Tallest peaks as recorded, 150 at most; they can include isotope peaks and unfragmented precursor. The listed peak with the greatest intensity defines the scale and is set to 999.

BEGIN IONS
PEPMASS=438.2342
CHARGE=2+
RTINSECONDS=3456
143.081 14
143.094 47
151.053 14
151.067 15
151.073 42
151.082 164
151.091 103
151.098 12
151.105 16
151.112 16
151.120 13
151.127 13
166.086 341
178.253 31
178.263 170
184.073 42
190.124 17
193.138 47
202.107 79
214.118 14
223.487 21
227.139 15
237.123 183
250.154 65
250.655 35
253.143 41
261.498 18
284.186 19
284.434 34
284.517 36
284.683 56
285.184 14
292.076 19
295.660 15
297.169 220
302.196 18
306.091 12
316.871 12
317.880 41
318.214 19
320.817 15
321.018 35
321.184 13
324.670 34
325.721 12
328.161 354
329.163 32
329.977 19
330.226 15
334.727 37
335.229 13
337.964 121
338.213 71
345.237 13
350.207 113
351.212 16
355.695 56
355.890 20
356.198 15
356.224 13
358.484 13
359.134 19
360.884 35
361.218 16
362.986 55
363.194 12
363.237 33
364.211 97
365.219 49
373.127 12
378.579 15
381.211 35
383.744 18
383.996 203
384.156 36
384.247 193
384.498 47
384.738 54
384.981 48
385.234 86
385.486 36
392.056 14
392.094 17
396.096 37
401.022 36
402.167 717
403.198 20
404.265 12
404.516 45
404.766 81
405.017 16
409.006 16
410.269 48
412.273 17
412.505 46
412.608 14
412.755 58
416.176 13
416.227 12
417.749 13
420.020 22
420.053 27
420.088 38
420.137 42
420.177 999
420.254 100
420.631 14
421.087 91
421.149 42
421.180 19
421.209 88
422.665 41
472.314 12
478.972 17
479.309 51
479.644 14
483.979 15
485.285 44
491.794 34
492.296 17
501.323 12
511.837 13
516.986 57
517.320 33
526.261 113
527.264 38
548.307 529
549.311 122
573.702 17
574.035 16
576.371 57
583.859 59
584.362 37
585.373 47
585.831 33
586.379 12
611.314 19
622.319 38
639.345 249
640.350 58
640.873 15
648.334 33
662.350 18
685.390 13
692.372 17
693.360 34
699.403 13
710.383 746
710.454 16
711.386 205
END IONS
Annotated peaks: 166.086: y1 | 237.123: y2 | 350.207: y3 | 548.307: y5 | 662.350: y6 | 143.081: b2 | 214.118: b3 | 328.161: b4 | 526.261: b6 | 639.345: b7 | 710.383: b8 | 622.319: b7-NH3 | 692.372: b8-H2O | 693.360: b8-NH3 | 329.163: b4 13C | 351.212: y3 13C | 527.264: b6 13C | 549.311: y5 13C | 640.350: b7 13C | 711.386: b8 13C
Putative peptide: AAANPTLAF, 99%
Modifications: none
Calculated mass: 874.4549 Da
Precursor mass error: -1.2 ppm
Matched intensity: 33%
From protein: Pumilio homolog 2 (PUM2, Q8TB72)
Location: 413-421
Organism: Homo sapiens
Measured neutral mass: 874.454 Da
Residues whose order the peaks leave open: P5-T6

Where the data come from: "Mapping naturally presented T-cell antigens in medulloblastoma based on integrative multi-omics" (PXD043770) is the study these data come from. Species of origin: Homo sapiens. Recorded for this sample: material: brain tumor tissue; clinical group: medulloblastoma; extract: HLA class I immunoprecipitation (W6/32). Protease digestion: not performed. Fragmentation by CID; spectra measured on Orbitrap Fusion Lumos.